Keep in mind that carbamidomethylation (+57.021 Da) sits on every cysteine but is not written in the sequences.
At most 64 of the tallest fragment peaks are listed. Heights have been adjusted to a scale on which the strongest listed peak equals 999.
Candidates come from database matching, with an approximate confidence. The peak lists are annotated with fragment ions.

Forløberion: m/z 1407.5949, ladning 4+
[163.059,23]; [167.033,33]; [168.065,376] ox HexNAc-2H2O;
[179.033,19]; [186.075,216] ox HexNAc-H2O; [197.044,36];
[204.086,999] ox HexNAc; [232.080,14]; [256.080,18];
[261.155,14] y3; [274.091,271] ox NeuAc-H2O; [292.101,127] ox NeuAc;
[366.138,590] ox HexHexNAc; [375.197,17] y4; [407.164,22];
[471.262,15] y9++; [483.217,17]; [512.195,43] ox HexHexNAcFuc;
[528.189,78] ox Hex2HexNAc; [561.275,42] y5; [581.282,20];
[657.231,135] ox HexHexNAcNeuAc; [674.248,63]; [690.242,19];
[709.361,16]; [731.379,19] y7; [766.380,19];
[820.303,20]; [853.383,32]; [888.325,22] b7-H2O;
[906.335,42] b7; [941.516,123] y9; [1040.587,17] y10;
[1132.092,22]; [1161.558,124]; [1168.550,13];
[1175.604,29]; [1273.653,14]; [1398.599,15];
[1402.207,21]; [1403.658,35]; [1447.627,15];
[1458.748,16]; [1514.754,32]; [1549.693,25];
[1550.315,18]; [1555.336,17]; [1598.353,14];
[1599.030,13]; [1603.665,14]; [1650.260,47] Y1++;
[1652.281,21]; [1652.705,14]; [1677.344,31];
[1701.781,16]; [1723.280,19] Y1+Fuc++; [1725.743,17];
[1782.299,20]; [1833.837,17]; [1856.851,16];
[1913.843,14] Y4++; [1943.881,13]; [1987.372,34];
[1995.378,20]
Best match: M(+15.99)HYDQSQPPYYNVTAMNVPIAVWNGGK, glycosylated (about 2530 Da of glycan, composition uncertain), taking the precursor as the M+1 isotope peak
Match confidence: good, 90%
Neutral mass: 5626.350 Da

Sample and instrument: Digestion was done with trypsin. Peptide fragmentation: HCD.